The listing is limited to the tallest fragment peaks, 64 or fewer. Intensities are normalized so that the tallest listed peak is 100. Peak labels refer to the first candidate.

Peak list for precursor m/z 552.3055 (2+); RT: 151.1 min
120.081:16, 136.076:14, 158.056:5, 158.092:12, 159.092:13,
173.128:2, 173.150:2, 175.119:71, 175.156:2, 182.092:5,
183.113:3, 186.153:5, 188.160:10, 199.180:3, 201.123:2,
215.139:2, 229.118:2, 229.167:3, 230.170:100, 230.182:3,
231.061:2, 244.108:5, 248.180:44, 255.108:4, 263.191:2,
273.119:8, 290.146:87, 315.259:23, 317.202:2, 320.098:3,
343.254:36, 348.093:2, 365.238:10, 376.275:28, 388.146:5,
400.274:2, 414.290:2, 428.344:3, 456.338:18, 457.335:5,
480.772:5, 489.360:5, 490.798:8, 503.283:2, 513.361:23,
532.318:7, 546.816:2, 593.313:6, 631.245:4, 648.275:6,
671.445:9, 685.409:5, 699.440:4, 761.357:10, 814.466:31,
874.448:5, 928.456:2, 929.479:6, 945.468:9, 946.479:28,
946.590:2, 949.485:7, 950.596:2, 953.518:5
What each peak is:
m/z 175.119: y(1)+
m/z 290.146: y(2)+
m/z 648.275: y(5)+
m/z 761.357: y(6)+
m/z 343.254: b(1)+
m/z 456.338: b(2)+
m/z 513.361: b(3)+
m/z 699.440: b(4)+
m/z 814.466: b(5)+
m/z 158.092: y(1)-NH3+
m/z 273.119: y(2)-NH3+
m/z 388.146: y(3)-NH3+
m/z 631.245: y(5)-NH3+
m/z 315.259: a(1)+
m/z 428.344: a(2)+
m/z 671.445: a(4)+
m/z 231.061: DD internal
m/z 244.108: GW internal
m/z 159.092: imm(W)
m/z 230.170: intact tag
Peptide matches: {"(tmt)-LLGWDDR": "99%"}
PTMs: a TMT 6/10/11-plex tag on the N-terminus
Molecular formula: C47[13C]4H79N12[15N]O14
Error: -0.9 ppm
Bond coverage: 6 of 6
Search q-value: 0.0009
Observed mass: 1102.596 Da

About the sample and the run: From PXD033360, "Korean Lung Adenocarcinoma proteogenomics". This one is from Homo sapiens. Sample details: material: lung tissue; clinical group: never-smoker lung adenocarcinoma without EGFR or ALK alteration; extract: tryptic peptides, high-pH reversed-phase fraction, global proteome; fraction: 7. The sample was digested using trypsin. Mass spectrometer Q Exactive, fragmentation HCD.